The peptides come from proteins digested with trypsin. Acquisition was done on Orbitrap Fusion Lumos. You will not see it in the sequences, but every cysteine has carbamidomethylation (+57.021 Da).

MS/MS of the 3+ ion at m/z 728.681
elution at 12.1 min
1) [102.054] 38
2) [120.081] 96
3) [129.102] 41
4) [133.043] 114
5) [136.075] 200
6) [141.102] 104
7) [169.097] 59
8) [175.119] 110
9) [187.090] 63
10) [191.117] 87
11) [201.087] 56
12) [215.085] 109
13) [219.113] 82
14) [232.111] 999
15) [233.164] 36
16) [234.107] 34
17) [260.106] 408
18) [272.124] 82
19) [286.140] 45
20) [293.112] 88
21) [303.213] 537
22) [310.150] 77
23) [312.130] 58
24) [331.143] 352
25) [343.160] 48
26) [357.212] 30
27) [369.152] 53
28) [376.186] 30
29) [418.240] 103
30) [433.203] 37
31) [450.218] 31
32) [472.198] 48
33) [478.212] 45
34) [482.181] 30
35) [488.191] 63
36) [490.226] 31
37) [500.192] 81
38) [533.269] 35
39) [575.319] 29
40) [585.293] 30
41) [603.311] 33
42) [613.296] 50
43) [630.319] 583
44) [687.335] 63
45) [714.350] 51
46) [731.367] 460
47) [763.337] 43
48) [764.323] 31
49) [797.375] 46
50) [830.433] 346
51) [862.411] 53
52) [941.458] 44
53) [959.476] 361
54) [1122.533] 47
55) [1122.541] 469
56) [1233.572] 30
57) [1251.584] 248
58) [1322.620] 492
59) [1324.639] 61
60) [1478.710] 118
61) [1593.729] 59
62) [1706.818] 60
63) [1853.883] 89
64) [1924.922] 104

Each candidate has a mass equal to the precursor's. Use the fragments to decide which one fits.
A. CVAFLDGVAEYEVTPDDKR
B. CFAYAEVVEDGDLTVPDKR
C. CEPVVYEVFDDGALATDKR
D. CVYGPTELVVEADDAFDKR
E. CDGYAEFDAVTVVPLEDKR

CVAFLDGVAEYEVTPDDKR (A). Series b and y, matched ions: 22 for A, 3 for B, 3 for C, 6 for D and 3 for E.

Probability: 99%
Marked peaks:
102.05 imm E
120.08 imm F
133.04 a1
136.08 imm Y
175.12 y1
191.12 int AF-CO
201.09 int AE
219.11 int AF
232.11 a2
260.11 b2
272.12 int DGV
286.14 int LDG
293.11 int EY
303.21 y2
331.14 b3
343.16 int DGVA
376.19 int FLD
418.24 y3
450.22 a4
478.21 b4
533.27 y4
613.30 y5-NH3
630.32 y5
731.37 y6
763.34 b7
797.38 y14^2+
830.43 y7
862.41 b8
941.46 y8-H2O
959.48 y8
1122.54 y9
1233.57 y10-H2O
1251.58 y10
1322.62 y11
1478.71 y13
1593.73 y14
1706.82 y15
1853.88 y16
1924.92 y17